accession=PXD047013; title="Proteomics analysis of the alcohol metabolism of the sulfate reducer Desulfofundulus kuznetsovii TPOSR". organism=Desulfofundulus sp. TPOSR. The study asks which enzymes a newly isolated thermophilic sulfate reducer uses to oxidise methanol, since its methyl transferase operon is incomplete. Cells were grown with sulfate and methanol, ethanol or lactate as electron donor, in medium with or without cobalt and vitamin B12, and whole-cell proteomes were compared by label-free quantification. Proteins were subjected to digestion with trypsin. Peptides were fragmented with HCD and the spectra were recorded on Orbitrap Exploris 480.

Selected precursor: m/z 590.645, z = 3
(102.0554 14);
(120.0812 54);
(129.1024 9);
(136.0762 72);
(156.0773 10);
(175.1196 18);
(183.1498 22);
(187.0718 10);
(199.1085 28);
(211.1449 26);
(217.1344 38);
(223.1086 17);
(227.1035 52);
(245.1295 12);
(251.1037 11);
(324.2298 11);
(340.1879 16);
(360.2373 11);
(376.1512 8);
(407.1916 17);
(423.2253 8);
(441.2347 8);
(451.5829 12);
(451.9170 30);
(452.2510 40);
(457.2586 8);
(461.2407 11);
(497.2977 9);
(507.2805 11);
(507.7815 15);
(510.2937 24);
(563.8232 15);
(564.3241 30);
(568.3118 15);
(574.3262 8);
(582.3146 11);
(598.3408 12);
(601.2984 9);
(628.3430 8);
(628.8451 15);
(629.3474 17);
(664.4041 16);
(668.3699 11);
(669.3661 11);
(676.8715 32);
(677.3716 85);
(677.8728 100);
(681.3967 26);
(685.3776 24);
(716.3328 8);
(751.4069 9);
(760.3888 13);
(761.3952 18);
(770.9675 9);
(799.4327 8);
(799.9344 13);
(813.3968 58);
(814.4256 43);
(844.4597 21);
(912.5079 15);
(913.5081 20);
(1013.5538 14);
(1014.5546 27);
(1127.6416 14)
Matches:
#1 KNPDILYLPDYYQK (prob. 0.90)
Modifications: none | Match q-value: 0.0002 | Measured neutral mass: 1768.913 Da
Ion assignments:
601.2984 → y4
716.3328 → y5 +D
407.1916 → y6 2+ +P
568.3118 → b5
681.3967 → b6 +L
844.4597 → b7 +Y
129.1024 → y1-H2O
136.0762 → Y immonium